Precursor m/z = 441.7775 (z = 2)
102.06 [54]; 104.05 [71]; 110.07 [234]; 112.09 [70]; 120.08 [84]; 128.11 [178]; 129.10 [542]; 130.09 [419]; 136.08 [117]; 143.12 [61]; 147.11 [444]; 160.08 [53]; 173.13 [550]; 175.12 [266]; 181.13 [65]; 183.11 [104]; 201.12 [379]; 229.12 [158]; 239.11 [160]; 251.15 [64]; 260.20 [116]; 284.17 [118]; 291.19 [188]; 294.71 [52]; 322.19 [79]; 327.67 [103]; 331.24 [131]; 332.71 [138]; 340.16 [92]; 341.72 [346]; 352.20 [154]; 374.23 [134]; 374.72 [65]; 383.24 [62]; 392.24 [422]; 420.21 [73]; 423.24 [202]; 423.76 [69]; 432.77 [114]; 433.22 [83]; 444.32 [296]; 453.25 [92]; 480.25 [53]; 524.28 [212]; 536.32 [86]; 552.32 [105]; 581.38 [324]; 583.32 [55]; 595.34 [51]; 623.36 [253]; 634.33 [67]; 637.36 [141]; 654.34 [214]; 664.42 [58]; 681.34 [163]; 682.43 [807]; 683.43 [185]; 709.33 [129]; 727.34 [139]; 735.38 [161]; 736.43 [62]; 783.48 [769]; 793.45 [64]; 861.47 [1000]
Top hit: VTTHLALK - 99%
Chemical formula: C40H71N11O11
Mass error: +7.9 ppm
Backbone bonds with an ion: 7 of 7
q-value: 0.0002
Protein: histidine kinase (C3Y92_06945, A0A4P6HJF4)
Peak identities: immonium H 110.07, y1-H2O 129.10, y1-NH3 130.09, y1 147.11, a2 173.13, b2-H2O 183.11, b2 201.12, int. TH 239.11, int. HL 251.15, y2 260.20, y5^2+ 291.19, int. HLA 322.19, y3 331.24, y6-H2O^2+ 332.71, int. TTH 340.16, y6^2+ 341.72, int. THL 352.20, y7-H2O^2+ 383.24, y7^2+ 392.24, int. THLA 423.24, precursor-H2O^2+ 432.77, y4 444.32, int. TTHL 453.25, b5 552.32, y5 581.38, b6 623.36, y6-H2O 664.42, y6 682.43, b7 736.43, y7 783.48

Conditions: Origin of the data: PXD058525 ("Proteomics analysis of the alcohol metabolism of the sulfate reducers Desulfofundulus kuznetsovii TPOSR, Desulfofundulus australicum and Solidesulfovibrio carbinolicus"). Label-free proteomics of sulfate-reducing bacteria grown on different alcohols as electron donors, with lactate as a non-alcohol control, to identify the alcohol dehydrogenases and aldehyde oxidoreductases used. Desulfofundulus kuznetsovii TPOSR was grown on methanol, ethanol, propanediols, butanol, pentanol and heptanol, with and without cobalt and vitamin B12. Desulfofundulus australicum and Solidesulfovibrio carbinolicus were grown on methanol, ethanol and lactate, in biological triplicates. Recorded for this sample: material: cells; genotype: wild type; treatment: electron donor: ethanol; dose: 20 mM; medium: sulfate basal medium with cobalt and vitamin B12; time: mid-exponential phase. Digested with trypsin. Data were collected with HCD fragmentation on Orbitrap Exploris 480.